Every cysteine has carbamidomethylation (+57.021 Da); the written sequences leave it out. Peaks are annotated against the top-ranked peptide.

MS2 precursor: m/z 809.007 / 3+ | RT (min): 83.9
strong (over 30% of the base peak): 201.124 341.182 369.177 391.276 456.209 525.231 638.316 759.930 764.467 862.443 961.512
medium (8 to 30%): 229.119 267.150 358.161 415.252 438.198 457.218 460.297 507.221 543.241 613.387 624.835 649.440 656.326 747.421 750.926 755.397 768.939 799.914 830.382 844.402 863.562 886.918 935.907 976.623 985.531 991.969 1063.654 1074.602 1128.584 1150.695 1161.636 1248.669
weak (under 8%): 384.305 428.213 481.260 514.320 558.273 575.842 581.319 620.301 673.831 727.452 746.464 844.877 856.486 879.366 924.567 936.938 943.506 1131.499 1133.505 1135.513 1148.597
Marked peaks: 384.305 = y3, 727.452 = y6, 856.486 = y7, 985.531 = y8, 1148.597 = y9, 229.119 = b2, 358.161 = b3, 673.831 = y11-H3PO4++, 879.366 = y14-H3PO4++, 935.907 = y15-H3PO4++, 201.124 = a2
Proposed peptide: DIEVLS[+79.9663]EDT[+79.9663]DYEEDEVTK[+4.0251]K[+4.0251] (confidence 0.98)
Modified residues: phosphorylation on S6, phosphorylation on T9, a SILAC label on K18 and a SILAC label on K19
Chemical formula: C95H143[2H]8N21O48P2
Monoisotopic mass: 2423.9998 Da
Explained intensity: 15%
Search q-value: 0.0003
Observed mass: 2423.999 Da

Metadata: The sample under study is from Homo sapiens. The study asks why CD22BBz CAR T-cells respond poorly to antigen-low leukemia, using SILAC phosphoproteomics. CD22BBz CAR Jurkat cells were co-incubated for 15 minutes with NALM6 cells expressing wild-type or low CD22. Heavy and light CAR-Jurkat cells were mixed per replicate, with label-flip in two of four replicates. Conditions of this sample: strain: Jurkat (CD22BBz CAR clone) co-incubated with NALM6; material: cells; time: 15 min co-incubation; extract: phosphopeptides (TiO2 and Fe-NTA enrichment); fraction: high pH fraction 5. The digesting enzyme was trypsin. Fragment spectra were generated by HCD and measured on Q Exactive HF-X.